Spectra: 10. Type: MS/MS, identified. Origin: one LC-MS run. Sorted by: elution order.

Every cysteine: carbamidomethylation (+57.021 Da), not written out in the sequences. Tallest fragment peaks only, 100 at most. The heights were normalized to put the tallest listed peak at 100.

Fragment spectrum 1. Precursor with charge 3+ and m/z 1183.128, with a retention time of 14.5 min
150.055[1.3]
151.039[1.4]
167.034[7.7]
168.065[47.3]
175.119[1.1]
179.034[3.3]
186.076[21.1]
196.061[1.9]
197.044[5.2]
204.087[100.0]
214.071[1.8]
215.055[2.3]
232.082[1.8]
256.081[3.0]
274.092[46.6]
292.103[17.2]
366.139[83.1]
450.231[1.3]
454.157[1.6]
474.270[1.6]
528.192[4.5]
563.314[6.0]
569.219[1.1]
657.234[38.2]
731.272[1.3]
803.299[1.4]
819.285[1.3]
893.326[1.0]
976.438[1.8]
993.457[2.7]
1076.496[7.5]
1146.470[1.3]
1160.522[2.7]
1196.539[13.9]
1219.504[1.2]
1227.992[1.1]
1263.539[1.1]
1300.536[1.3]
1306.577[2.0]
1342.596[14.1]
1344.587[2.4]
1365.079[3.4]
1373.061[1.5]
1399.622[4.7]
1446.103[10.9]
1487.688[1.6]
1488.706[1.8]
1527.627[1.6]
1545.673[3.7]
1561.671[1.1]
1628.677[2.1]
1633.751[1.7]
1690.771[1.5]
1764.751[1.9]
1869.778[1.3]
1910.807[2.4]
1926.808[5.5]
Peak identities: y1 +R (175.119) | y4 +SST (450.231) | y5 +I (563.314) | HexNAc-2H2O (168.065) | HexNAc-H2O (186.076) | HexNAc (204.087) | NeuAc-H2O (274.092) | NeuAc (292.103) | HexHexNAc (366.139) | Hex2HexNAc (528.192) | HexHexNAcNeuAc (657.234) | Y0 (993.457) | Y1 (1196.539) | Y1+Fuc (1342.596) | Y2 (1399.622) | Y2+Fuc (1545.673) | Y3 (1561.671)
First choice: N(HexNAc5Hex5Fuc1NeuAc2)NSDISSTR (0.90)

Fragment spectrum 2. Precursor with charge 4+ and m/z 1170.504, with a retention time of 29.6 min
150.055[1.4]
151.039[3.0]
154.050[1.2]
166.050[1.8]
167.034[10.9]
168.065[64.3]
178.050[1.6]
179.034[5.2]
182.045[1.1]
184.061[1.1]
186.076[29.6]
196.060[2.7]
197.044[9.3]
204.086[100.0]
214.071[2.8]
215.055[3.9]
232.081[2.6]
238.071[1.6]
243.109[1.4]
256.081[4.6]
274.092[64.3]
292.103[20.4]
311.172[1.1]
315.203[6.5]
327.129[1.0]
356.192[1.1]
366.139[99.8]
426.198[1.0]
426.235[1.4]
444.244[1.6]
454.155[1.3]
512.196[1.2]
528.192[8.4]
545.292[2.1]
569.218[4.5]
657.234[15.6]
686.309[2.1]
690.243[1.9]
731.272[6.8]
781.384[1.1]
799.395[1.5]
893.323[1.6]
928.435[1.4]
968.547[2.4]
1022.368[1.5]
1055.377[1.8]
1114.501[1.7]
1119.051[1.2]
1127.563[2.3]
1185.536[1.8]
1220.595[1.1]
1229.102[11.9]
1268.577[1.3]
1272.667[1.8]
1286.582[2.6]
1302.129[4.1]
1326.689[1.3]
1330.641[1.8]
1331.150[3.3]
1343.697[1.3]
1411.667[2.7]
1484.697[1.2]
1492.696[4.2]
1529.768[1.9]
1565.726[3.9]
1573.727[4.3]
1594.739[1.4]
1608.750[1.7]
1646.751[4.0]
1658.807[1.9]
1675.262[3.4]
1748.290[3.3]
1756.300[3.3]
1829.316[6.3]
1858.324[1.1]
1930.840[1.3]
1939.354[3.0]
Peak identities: y3 +PAK (315.203) | y4 +E (444.244) | y5 +T (545.292) | y9 (968.547) | y13 (1326.689) | b7 (686.309) | b8 +I (799.395) | b9 +E (928.435) | b11 +GE (1114.501) | b12 +A (1185.536) | b13 +T (1286.582) | y4-H2O (426.235) | b4-H2O (327.129) | b5-H2O (426.198) | b8-H2O (781.384) | b13-H2O (1268.577) | HexNAc-2H2O (168.065) | HexNAc-H2O (186.076) | HexNAc (204.086) | NeuAc-H2O (274.092) | NeuAc (292.103) | HexHexNAc (366.139) | HexHexNAcFuc (512.196) | Hex2HexNAc (528.192) | HexHexNAcNeuAc (657.234) | Y0^2 (1127.563) | Y1^2 (1229.102) | Y1+Fuc^2 (1302.129) | Y2^2 (1330.641) | Y3^2 (1411.667) | Y4^2 (1492.696) | Y5^2 (1573.727) | internal NQ (243.109) | internal PVN (311.172) | internal NQI (356.192) | Y2^2 13C (1331.150)
First choice: ADGTVNQIEGEATPVN(HexNAc5Hex6Fuc1NeuAc1)LTEPAK (0.90)

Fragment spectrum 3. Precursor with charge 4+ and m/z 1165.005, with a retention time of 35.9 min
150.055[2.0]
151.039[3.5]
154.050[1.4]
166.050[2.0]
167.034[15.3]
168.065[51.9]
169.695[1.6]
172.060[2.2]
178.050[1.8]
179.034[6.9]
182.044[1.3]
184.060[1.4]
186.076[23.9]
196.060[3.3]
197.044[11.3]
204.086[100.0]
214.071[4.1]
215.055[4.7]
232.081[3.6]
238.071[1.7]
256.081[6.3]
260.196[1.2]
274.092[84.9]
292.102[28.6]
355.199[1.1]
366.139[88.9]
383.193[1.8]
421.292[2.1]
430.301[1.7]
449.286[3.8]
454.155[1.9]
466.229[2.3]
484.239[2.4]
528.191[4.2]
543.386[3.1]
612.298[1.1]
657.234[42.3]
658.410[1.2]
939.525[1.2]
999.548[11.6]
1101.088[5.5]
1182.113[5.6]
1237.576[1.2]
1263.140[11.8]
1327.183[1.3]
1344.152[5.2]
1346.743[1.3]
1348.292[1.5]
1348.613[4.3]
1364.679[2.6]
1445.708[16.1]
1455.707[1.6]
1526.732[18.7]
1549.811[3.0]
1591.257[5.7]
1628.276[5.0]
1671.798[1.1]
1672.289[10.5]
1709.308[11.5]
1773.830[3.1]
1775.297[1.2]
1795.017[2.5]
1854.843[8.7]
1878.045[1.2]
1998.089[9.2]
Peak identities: y2 +IK (260.196) | y4 +GL (430.301) | y5 +I (543.386) | y6 +D (658.410) | b4 (449.286) | a4 (421.292) | HexNAc-2H2O (168.065) | HexNAc-H2O (186.076) | HexNAc (204.086) | NeuAc-H2O (274.092) | NeuAc (292.102) | HexHexNAc (366.139) | Hex2HexNAc (528.191) | HexHexNAcNeuAc (657.234) | Y1^2 (999.548) | Y2^2 (1101.088) | Y3^2 (1182.113) | Y4^2 (1263.140) | Y5^2 (1344.152) | Y0 (1795.017) | Y1 (1998.089)
First choice: VVLHPN(HexNAc5Hex6NeuAc3)YSQVDIGLIK via the M+1 peak (0.90)

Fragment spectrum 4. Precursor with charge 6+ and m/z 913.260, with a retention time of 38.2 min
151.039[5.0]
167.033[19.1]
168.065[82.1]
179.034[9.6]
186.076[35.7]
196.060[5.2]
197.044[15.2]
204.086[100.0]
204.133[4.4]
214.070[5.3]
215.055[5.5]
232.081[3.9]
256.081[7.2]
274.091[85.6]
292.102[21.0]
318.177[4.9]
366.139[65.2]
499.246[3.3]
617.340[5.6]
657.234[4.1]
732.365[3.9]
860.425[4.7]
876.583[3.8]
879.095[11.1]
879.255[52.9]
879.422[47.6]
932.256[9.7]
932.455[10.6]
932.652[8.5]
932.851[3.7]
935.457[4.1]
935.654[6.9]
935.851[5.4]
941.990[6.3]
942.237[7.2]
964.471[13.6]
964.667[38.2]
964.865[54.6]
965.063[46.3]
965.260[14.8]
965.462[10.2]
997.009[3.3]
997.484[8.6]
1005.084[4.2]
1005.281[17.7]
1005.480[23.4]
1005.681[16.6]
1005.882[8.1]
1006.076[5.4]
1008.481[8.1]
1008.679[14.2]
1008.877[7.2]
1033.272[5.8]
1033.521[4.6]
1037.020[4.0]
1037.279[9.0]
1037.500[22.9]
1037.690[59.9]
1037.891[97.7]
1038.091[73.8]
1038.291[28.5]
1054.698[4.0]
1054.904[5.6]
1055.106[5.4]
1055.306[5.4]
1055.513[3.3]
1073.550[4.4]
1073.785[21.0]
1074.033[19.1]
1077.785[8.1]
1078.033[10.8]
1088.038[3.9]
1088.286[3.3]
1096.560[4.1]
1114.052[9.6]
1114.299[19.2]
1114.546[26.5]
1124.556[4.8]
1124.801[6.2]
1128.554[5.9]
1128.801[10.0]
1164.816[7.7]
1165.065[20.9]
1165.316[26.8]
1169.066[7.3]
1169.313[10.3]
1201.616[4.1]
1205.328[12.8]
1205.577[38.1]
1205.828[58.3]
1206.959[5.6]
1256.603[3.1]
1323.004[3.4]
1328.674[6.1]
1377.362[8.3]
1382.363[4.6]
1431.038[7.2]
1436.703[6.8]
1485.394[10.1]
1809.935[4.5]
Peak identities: y2 +GK (204.133) | y3 +N (318.177) | y5 +WL (617.340) | y6 +D (732.365) | y7 +Q (860.425) | y8 +H (997.484) | y8^2 (499.246) | y9 +V (1096.560) | HexNAc-2H2O (168.065) | HexNAc-H2O (186.076) | HexNAc (204.086) | NeuAc-H2O (274.091) | NeuAc (292.102) | HexHexNAc (366.139) | HexHexNAcNeuAc (657.234) | Y4^4 (1037.020) | Y2+Fuc^3 (1323.004) | Y4^3 (1382.363) | Y4^4 13C (1037.279)
First choice: TKPREEQFN(HexNAc4Hex5Fuc1NeuAc1)STFRVVSVLTVVHQDWLNGK (0.90)

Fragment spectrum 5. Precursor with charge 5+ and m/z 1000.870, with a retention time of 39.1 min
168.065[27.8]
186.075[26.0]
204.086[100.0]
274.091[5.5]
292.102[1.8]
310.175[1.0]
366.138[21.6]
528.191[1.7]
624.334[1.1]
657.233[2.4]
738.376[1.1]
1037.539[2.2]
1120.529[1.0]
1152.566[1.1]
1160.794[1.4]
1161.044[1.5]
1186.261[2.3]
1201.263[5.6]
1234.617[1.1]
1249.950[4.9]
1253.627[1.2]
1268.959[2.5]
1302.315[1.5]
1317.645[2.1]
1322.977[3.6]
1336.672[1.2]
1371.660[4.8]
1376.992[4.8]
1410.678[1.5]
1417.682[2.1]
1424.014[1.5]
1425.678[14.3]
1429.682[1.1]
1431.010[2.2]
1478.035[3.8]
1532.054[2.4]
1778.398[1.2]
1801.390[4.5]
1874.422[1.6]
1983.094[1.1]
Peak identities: y2 +YK (310.175) | y5 +GKE (624.334) | y6 +N (738.376) | y8 +WL (1037.539) | y9 +D (1152.566) | y11 +HQ (1417.682) | HexNAc-2H2O (168.065) | HexNAc-H2O (186.075) | HexNAc (204.086) | HexHexNAc (366.138) | Hex2HexNAc (528.191) | Y1+Fuc^3 (1234.617) | Y2^3 (1253.627) | Y2+Fuc^3 (1302.315) | Y1^2 (1778.398)
First choice: EEQFNSTFRVVSVLTVVHQDWLNGKEYK with an N-glycan of about 1648 Da, composition not settled (0.90)

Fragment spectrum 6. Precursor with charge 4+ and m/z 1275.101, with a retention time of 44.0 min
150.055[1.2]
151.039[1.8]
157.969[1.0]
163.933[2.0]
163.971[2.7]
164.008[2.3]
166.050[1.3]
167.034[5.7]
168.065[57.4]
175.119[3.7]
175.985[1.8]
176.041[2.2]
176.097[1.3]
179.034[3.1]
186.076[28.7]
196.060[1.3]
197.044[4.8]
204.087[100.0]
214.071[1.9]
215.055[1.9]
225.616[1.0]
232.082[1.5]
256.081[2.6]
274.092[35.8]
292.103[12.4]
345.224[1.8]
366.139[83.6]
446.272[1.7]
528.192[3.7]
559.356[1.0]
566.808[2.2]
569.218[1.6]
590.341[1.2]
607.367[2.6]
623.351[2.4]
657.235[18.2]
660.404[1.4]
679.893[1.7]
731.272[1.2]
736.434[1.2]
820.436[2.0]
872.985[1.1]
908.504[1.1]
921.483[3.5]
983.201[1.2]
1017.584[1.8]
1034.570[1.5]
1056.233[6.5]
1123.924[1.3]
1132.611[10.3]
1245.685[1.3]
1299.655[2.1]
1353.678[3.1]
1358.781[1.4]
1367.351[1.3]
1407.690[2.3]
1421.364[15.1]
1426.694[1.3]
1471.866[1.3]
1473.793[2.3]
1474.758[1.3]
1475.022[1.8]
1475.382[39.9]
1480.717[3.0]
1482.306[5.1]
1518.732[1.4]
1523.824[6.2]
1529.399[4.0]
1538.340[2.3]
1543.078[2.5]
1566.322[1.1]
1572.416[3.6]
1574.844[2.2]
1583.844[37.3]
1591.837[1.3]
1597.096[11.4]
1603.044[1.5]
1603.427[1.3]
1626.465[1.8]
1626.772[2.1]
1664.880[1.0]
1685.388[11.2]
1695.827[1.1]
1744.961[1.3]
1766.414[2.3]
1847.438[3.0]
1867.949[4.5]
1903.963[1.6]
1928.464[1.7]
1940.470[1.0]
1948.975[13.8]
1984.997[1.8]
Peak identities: y1 +R (175.119) | y3 +GL (345.224) | y4 +T (446.272) | y5 +L (559.356) | y6 +T (660.404) | y7 +C (820.436) | y8 +T (921.483) | y9 +L (1034.570) | b5 (607.367) | b9 (1017.584) | b10 +D (1132.611) | b10^2 (566.808) | b11 +L (1245.685) | b11^2 (623.351) | b12 +L (1358.781) | b12^2 (679.893) | b13 +L (1471.866) | b13^2 (736.434) | b16 +GSE (1744.961) | b16^2 (872.985) | b17^2 +A (908.504) | b5-NH3 (590.341) | HexNAc-2H2O (168.065) | HexNAc-H2O (186.076) | HexNAc (204.087) | HexHexNAc (366.139) | Hex2HexNAc (528.192) | Y1^3 (1056.233) | Y2^3 (1123.924) | Y0^2 (1482.306) | Y1^2 (1583.844) | Y2^2 (1685.388) | Y3^2 (1766.414) | Y4^2 (1847.438) | Y5^2 (1928.464)
First choice: LSLHRPALEDLLLGSEANLTCTLTGLR plus an N-glycan near 2134 Da; its composition is open (0.90)

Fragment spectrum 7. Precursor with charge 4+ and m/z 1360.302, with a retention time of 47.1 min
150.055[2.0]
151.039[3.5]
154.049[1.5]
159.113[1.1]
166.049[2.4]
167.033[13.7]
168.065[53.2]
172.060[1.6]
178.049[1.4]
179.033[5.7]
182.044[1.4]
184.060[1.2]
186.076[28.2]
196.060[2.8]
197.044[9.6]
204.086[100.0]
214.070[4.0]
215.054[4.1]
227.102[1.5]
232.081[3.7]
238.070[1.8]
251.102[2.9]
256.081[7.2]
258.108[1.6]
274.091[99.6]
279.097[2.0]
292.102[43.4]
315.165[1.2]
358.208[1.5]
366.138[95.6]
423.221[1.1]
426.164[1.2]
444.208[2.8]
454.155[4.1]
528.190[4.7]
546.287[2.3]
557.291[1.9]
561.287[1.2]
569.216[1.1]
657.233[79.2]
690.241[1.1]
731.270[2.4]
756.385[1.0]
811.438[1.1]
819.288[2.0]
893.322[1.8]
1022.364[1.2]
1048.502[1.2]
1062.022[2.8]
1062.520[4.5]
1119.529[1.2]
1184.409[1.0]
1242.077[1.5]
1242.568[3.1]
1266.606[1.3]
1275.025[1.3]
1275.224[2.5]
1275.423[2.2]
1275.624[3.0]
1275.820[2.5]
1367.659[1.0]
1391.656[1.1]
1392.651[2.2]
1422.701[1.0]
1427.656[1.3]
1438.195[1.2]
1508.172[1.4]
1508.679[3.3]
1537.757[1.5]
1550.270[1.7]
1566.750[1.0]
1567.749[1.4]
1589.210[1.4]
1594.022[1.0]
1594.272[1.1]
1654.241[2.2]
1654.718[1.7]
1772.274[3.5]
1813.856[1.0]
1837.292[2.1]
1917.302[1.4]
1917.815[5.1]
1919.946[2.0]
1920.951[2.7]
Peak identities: y3 +PNK (358.208) | b3 +SVQ (315.165) | b4 +E (444.208) | b5 +I (557.291) | b7 +QA (756.385) | a2 (159.113) | HexNAc-2H2O (168.065) | HexNAc-H2O (186.076) | HexNAc (204.086) | NeuAc-H2O (274.091) | NeuAc (292.102) | HexHexNAc (366.138) | Hex2HexNAc (528.190) | HexHexNAcNeuAc (657.233) | Y1^2 (1062.022) | Y0 (1919.946) | internal QE (258.108) | Y1^2 13C (1062.520) | Y0 13C (1920.951)
First choice: SVQEIQATFFYFTPN(HexNAc6Hex7NeuAc4)K via the M+1 peak (0.90)

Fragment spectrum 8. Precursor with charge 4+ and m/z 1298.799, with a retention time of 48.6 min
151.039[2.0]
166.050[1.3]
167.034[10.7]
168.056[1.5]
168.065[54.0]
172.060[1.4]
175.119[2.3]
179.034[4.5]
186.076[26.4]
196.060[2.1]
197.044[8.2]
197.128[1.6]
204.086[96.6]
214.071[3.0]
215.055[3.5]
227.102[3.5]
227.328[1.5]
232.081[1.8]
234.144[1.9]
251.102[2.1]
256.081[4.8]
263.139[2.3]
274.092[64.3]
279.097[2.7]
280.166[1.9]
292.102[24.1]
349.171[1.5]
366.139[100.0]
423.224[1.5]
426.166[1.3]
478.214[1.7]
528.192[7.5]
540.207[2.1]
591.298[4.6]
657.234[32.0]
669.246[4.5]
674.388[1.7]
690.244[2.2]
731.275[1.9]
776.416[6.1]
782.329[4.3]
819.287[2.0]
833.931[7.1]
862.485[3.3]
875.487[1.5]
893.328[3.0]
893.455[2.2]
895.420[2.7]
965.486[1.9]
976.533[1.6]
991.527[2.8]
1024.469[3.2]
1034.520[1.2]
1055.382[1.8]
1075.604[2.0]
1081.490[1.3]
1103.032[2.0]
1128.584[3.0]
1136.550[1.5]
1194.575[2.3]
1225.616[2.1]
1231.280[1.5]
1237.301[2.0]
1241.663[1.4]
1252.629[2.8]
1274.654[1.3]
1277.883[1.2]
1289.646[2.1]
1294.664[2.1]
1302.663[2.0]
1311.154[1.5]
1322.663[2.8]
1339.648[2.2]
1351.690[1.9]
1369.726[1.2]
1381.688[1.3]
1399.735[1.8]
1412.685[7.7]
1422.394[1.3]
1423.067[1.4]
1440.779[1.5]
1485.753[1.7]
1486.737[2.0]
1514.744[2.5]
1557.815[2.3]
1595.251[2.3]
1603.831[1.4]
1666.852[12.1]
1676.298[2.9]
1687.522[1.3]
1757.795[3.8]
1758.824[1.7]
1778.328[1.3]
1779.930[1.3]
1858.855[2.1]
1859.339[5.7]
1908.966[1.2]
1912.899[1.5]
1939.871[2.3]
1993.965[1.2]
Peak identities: y2 +SK (234.144) | y3 +D (349.171) | y4 +E (478.214) | y5 +L (591.298) | y9 (965.486) | y11 +GN (1136.550) | b2 +VY (263.139) | b6 (674.388) | b12 (1485.753) | HexNAc-2H2O (168.065) | HexNAc-H2O (186.076) | HexNAc (204.086) | NeuAc-H2O (274.092) | NeuAc (292.102) | HexHexNAc (366.139) | Hex2HexNAc (528.192) | HexHexNAcNeuAc (657.234) | Y0^2 (1311.154) | Y1^2 (1412.685) | Y3^2 (1595.251) | Y4^2 (1676.298)
First choice: VYLQGLIDCYLFGNSSTVLEDSK, glycosylated (about 2571 Da of glycan, composition uncertain) (0.90)

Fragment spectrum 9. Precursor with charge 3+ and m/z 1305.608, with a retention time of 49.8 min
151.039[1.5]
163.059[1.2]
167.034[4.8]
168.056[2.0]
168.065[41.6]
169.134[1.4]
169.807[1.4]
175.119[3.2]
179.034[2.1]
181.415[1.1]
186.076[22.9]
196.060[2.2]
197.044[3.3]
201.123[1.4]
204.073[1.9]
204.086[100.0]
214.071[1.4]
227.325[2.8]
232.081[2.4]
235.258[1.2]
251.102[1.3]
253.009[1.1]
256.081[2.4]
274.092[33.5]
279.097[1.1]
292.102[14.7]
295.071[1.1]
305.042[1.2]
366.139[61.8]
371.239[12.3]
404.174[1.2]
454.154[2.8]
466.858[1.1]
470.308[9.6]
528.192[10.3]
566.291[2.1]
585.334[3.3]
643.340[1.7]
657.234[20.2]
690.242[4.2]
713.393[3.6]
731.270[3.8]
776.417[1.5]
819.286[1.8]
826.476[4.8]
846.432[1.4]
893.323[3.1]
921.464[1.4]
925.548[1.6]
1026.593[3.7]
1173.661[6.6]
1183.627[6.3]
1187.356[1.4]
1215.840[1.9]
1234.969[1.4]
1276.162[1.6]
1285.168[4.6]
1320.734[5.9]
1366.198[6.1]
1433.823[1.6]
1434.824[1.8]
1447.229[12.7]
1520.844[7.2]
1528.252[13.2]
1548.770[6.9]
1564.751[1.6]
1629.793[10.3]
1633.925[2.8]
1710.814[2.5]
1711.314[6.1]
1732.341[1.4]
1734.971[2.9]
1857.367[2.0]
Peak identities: y1 +R (175.119) | y3 +PV (371.239) | y4 +V (470.308) | y5 +D (585.334) | y6 +Q (713.393) | y7 +L (826.476) | y8 +V (925.548) | y9 +T (1026.593) | y10 +F (1173.661) | y11 +F (1320.734) | y12 +L (1433.823) | y13 +S (1520.844) | y14 +L (1633.925) | y15 +T (1734.971) | b6 (643.340) | HexNAc-2H2O (168.065) | HexNAc-H2O (186.076) | HexNAc (204.086) | NeuAc-H2O (274.092) | NeuAc (292.102) | HexHexNAc (366.139) | Hex2HexNAc (528.192) | HexHexNAcNeuAc (657.234) | Y1^2 (1183.627) | Y2^2 (1285.168) | Y3^2 (1366.198) | Y4^2 (1447.229) | Y5^2 (1528.252) | internal LS (201.123) | y12 13C (1434.824)
First choice: VSN(HexNAc4Hex4NeuAc1)QTLSLFFTVLQDVPVR (0.90)

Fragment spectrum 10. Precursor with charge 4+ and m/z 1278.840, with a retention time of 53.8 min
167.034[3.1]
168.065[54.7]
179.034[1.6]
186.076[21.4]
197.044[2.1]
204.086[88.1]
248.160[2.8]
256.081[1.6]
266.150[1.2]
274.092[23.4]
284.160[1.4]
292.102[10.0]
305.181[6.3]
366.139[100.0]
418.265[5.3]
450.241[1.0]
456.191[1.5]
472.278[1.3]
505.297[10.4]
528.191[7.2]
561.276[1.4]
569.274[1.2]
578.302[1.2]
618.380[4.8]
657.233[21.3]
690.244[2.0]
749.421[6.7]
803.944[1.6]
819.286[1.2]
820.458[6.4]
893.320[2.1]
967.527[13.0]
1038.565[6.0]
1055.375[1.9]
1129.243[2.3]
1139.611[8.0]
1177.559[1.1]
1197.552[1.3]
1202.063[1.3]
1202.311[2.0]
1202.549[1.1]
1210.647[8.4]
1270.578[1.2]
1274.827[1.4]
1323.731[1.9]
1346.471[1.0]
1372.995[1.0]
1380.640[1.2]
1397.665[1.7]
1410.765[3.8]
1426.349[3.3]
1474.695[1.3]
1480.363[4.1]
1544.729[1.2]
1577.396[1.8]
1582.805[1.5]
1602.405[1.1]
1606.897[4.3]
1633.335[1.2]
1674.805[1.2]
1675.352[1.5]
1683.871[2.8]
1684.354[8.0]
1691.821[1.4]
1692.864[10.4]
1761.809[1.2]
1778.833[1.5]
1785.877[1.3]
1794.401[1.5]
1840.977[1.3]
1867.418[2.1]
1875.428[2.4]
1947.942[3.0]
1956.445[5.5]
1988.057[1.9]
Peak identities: y2 +TK (248.160) | y3 +G (305.181) | y4 +L (418.265) | y5 +S (505.297) | y6 +L (618.380) | y7 +M (749.421) | y8 +A (820.458) | y9 +F (967.527) | y10 +A (1038.565) | y11 +T (1139.611) | y12 +A (1210.647) | y13 +I (1323.731) | y14 +S (1410.765) | y16 +PV (1606.897) | y16^2 (803.944) | y18 +FS (1840.977) | y19 +F (1988.057) | b4 (450.241) | b5 +Q (578.302) | b5-NH3 (561.276) | b11-NH3 (1177.559) | HexNAc-2H2O (168.065) | HexNAc-H2O (186.076) | HexNAc (204.086) | HexHexNAc (366.139) | Hex2HexNAc (528.191) | Y1^2 (1692.864) | Y2^2 (1794.401) | Y2+Fuc^2 (1867.418) | Y3^2 (1875.428) | Y4^2 (1956.445) | internal SPV-H2O (266.150) | internal SPV (284.160)
First choice: QLAHQSNSTNIFFSPVSIATAFAMLSLGTK plus an N-glycan near 1931 Da; its composition is open (0.90)

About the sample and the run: Sample conditions: material: plasma. Protein cleavage by trypsin. Ion dissociation was performed by HCD.